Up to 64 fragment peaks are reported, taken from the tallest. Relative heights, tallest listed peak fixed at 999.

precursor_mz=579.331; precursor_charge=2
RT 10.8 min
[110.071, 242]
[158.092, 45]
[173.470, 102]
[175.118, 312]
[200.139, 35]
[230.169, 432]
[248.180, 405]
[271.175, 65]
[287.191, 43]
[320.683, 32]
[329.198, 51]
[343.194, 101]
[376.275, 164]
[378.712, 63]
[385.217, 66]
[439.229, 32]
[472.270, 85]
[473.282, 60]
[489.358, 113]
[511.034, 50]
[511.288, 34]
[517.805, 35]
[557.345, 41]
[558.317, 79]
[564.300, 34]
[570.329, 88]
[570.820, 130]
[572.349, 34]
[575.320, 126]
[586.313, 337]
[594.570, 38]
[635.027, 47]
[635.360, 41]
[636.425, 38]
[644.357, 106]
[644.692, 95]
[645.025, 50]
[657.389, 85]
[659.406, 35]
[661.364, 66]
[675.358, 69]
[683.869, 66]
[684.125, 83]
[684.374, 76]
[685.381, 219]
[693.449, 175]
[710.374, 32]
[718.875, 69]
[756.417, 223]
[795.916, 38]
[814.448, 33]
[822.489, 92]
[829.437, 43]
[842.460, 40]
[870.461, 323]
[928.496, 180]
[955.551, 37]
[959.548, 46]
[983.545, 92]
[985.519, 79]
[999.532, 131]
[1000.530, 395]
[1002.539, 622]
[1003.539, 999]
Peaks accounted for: 230.169 (intact tag); 586.313 (b4); 870.461 (b7); 175.118 (y1); 756.417 (b6); 685.381 (b5); 570.820 (p-NH3++); 983.545 (b8); 570.329 (p-H2O++); 472.270 (b3); 657.389 (a5); 558.317 (a4); 385.217 (y3-NH3); 271.175 (y2-NH3); 473.282 (y4); 158.092 (y1-NH3); 287.191 (b1); 842.460 (a7); 955.551 (a8); 572.349 (y5); 814.448 (y7)
Call: [+229.1629]-GGQNVANLR, secure
PTMs: a TMT 6/10/11-plex tag on the N-terminus | Bond coverage: 8 of 8 | Protein: K Homology domain-containing protein (CTHT_0025510, G0S5Z9) | Position in protein: 69-77 | Species: Chaetomium thermophilum | Observed mass: 1156.647 Da

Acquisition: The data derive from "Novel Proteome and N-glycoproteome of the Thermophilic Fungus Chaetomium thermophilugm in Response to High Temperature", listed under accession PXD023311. Species of origin: Thermochaetoides thermophila. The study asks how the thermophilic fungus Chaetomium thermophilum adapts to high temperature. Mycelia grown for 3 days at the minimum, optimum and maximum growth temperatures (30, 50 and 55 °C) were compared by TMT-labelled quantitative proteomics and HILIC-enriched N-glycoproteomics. The sample: strain: CGMCC 3.17990; material: mycelium; medium: CCM medium; time: 3 days growth; temperature: 30, 50 and 55 °C mixed in one TMT set; fraction: 10. The peptides result from digestion with trypsin. The measurements used Q Exactive Plus as the mass spectrometer and HCD for fragmentation.